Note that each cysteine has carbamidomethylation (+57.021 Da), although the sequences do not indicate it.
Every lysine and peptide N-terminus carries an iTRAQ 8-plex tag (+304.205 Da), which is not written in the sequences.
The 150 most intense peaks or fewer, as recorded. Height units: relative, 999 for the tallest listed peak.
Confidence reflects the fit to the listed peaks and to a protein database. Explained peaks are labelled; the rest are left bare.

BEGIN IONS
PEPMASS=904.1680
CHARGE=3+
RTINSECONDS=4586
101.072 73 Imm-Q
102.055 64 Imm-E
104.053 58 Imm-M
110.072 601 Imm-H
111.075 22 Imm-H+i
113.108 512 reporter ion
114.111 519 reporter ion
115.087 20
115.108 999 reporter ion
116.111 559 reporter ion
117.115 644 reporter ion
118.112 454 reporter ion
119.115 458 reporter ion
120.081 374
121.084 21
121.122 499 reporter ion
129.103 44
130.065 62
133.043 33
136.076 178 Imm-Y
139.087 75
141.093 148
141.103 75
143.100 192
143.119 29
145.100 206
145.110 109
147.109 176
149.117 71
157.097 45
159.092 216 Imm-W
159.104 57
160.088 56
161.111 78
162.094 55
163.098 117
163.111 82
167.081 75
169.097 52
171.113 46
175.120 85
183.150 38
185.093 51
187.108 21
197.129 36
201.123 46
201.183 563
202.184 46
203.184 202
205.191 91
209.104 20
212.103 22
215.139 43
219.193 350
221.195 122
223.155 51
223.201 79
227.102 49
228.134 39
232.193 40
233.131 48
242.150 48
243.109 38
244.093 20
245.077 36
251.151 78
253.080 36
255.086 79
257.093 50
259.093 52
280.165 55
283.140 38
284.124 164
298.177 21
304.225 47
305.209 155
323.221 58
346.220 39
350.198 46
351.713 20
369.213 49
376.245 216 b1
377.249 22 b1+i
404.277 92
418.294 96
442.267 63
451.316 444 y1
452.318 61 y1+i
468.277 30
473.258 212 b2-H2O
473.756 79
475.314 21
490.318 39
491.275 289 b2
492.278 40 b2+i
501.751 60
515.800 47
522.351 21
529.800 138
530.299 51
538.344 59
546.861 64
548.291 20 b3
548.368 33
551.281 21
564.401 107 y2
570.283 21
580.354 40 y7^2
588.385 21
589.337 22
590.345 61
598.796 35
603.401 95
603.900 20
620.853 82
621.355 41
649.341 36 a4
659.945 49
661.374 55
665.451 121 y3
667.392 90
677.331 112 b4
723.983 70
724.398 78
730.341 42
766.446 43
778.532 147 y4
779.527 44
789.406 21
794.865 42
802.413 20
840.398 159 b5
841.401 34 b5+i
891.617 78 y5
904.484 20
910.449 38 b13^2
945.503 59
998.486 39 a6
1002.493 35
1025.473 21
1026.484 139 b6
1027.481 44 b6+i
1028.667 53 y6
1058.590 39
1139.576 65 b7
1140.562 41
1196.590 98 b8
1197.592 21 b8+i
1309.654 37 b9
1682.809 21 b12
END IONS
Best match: ADGEYWLGLQNMHLLTLK
Conf.: firm
Other contenders: nothing close
Mods: only the fixed ones | Elemental formula: C110[13C]14H196N30[15N]2O33S | Calculated monoisotopic mass: 2709.4774 Da | Precursor mass error: +1.8 ppm | Share of listed intensity explained: 53% | Bond coverage: 16 of 17 | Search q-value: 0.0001 | Precursor neutral mass: 2709.482 Da | Order taken from the database: Q10-N11

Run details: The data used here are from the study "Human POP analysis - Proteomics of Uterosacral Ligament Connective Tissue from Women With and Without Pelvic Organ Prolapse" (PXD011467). Sampled organism(s): Homo sapiens. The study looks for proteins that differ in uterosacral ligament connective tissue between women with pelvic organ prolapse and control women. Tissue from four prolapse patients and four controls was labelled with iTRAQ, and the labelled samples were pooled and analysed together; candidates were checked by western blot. Sample details: material: uterosacral ligament connective tissue. The protein sample was treated with trypsin for digestion. Measurements were performed with Q Exactive as the instrument.